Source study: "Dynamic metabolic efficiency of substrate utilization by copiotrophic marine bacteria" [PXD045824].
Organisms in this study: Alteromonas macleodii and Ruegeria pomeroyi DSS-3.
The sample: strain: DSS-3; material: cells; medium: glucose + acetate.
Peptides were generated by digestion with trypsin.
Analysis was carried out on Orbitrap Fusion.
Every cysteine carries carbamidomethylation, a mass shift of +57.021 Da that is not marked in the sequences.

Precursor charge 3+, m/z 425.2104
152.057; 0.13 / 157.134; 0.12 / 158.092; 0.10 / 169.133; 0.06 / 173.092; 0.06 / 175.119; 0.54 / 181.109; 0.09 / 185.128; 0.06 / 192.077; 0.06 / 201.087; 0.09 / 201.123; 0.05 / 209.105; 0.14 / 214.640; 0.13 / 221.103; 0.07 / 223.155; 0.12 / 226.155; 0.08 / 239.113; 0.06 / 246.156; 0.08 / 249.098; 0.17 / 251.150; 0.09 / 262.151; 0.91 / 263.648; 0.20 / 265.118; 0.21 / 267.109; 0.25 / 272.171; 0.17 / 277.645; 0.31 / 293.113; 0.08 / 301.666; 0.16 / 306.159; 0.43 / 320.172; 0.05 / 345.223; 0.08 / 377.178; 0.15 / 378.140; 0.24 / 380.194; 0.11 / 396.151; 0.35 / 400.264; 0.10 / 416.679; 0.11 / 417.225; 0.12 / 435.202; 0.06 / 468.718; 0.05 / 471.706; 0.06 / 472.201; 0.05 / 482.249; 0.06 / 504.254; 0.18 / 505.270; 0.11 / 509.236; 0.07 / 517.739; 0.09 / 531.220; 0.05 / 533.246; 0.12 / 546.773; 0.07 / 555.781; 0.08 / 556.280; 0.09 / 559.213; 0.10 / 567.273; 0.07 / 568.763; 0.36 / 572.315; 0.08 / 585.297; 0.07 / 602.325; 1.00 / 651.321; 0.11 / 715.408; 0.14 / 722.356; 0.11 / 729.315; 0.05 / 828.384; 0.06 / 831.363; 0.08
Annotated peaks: y1-NH3 = 158.092, y1 = 175.119, y2 = 262.151, a2 = 265.118, b2 = 293.113, y5^2 = 301.666, y3 = 377.178, int. EEH-H2O = 378.140, int. EHI = 380.194, int. EEH = 396.151, y8-H2O^2 = 482.249, y4 = 505.270, int. EEHI = 509.236, a4 = 531.220, y9-H2O^2 = 546.773, y9^2 = 555.781, y9^2+i = 556.280, b4 = 559.213, y5-NH3 = 585.297, y5 = 602.325, y6 = 715.408
Putative peptide: YEEHIPKDSR (very strong, 99%)
PTMs: none | Explained intensity: 48% | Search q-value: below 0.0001 | Organism: Ruegeria pomeroyi | Order not shown by the fragments: E3-H4